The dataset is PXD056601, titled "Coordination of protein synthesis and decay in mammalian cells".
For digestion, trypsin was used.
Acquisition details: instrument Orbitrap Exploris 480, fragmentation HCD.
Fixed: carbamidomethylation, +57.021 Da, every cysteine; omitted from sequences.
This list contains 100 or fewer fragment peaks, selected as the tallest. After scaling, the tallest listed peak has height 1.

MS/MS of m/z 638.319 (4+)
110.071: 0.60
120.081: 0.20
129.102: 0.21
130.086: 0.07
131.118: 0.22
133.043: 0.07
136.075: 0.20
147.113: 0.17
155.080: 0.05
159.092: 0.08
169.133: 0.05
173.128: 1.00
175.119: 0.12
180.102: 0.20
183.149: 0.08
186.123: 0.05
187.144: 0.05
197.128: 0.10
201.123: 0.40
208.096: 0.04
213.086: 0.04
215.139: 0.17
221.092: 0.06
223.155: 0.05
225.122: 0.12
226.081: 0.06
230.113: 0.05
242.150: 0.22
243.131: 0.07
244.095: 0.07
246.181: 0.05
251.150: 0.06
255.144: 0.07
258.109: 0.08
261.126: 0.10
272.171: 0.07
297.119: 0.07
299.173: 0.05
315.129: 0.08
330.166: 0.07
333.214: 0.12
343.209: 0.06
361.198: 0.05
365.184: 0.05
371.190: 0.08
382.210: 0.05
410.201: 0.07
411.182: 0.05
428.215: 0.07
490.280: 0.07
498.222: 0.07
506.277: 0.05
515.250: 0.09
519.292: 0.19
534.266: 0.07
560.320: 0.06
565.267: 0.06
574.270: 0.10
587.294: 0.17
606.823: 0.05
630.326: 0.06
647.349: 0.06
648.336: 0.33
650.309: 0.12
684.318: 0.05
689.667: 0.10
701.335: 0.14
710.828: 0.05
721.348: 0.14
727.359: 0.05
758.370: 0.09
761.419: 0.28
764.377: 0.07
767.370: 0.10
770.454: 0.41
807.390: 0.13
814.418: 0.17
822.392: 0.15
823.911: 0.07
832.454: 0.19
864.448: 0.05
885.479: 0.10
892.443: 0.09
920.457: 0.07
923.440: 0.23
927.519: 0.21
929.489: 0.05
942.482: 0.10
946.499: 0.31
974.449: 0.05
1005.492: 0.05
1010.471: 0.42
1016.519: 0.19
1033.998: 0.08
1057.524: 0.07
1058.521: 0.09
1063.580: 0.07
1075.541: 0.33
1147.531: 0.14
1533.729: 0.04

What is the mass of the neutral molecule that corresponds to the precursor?
It comes to 2549.247 Da, via (m/z − 1.00728) × 4.

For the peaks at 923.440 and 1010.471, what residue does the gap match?
The distance between the peaks is 87.031, which fits the residue mass of serine (S), 87.032.

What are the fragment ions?
y1 at 175.119; y2 at 272.171; y3 at 343.209; y4 at 490.280; y5 at 650.309; y6 at 721.348; y7 at 822.392; y8 at 923.440; y9 at 1010.471; y10 at 1147.531; y10 2+ at 574.270; y12 2+ at 710.828; y13 at 1533.729; y13 2+ at 767.370; y14 2+ at 823.911; y15 2+ at 892.443; y17 2+ at 1005.492; y18 2+ at 1033.998; y18 3+ at 689.667; y19 3+ at 727.359; b2 at 242.150; b3 at 371.190; b14 2+ at 814.418; y2-NH3 at 255.144; y10-H2O 2+ at 565.267; y13-H2O 2+ at 758.370; b2-NH3 at 225.122; CLH internal at 411.182; QELG internal at 428.215; immonium H at 110.071; immonium F at 120.081; immonium C(cam) at 133.043

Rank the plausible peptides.
IQELGPEHILCLHSTTACFAPR
Match probability: 99%

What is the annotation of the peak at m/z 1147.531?
m/z 1147.531 = y10; the last 10 residues (HSTTACFAPR), charge 1+.

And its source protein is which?
O-phosphoseryl-tRNA(Sec) selenium transferase (Sepsecs, Q6P6M7), residues 209 to 230.